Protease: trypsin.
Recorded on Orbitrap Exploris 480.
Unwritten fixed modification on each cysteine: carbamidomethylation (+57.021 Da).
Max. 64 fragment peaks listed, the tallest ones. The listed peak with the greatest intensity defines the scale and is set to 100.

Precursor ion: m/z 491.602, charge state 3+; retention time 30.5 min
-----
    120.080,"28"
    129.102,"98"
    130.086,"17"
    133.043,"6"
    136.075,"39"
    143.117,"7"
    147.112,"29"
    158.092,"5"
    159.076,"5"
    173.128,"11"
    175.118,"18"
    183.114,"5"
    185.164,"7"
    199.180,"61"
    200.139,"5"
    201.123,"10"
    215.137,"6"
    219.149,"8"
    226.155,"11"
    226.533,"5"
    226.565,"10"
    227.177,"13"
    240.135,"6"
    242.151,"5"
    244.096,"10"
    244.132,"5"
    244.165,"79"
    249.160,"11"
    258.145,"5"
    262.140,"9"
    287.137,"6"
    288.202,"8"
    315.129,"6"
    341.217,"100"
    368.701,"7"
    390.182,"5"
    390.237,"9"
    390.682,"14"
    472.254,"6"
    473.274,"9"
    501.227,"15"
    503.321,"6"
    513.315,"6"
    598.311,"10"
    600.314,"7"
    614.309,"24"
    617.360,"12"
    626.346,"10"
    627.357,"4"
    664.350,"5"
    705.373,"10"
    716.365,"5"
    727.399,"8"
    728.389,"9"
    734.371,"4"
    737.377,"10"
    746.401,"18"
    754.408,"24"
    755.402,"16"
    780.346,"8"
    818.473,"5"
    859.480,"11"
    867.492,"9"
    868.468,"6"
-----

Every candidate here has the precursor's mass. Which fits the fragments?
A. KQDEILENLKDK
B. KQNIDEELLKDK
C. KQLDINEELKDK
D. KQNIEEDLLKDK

A (KQDEILENLKDK).

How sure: 0.99
Assigned peaks: 147.112 -> y1, 262.140 -> y2, 390.237 -> y3, 503.321 -> y4, 617.360 -> y5, 746.401 -> y6, 859.480 -> y7, 501.227 -> b4, 614.309 -> b5, 727.399 -> b6, 129.102 -> y1-H2O, 130.086 -> y1-NH3, 244.132 -> y2-H2O, 728.389 -> y6-H2O, 600.314 -> y10-NH3^2+, 664.350 -> y11-NH3^2+, 240.135 -> b2-NH3, 120.080 -> b2-H2O^2+
Apparently also in the isolation window: IIQDAVPPK, 2+, precursor 490.79. Ions: 244.165 -> y2, 341.217 -> y3, 626.346 -> y6, 754.408 -> y7, 867.492 -> y8